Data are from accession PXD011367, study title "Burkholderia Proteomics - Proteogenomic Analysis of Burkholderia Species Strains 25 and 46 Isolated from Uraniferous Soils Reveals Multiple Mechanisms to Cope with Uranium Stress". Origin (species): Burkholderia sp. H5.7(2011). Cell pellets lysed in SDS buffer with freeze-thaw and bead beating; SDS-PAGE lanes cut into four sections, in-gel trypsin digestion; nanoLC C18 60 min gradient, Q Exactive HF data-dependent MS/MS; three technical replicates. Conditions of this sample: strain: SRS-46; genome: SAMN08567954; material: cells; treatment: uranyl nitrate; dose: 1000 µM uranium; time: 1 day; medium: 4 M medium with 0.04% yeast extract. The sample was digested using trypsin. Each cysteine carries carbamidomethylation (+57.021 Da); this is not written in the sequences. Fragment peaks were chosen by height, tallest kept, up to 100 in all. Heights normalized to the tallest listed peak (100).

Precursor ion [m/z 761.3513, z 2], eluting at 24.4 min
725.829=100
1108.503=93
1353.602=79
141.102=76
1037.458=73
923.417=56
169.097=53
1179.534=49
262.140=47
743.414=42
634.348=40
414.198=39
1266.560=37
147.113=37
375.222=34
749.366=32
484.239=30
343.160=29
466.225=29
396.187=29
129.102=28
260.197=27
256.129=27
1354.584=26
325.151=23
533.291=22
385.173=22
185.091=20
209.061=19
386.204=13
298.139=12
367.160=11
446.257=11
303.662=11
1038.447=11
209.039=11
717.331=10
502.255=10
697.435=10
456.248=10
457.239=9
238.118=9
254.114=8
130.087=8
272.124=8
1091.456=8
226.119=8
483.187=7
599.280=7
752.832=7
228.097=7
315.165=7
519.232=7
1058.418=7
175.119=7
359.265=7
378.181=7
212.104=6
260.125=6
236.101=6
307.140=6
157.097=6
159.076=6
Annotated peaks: 725.829 y14++, 1353.602 y13, 141.102 a2, 169.097 b2, 262.140 y2, 634.348 y6, 147.113 y1, 375.222 y3, 749.366 y7, 129.102 y1-H2O, 533.291 y5, 367.160 b4-NH3, 446.257 y4, 130.087 y1-NH3, 752.832 p-NH3++, 1058.418 b11-H2O, 260.125 int TSA
Proposed peptides:
#1 APTNAASCDTSALDK	0.99
Mods: only the fixed ones
Formula: C60H100N18O26S
Error: +6.8 ppm
Backbone bonds with an ion: 9 of 14
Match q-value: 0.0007
Source protein: Thiol:disulfide interchange protein (WJ33_26410, A0A103RDT1)
Location: 187-201
Neutral mass: 1520.688 Da
Residues the ladder does not order: T3-C8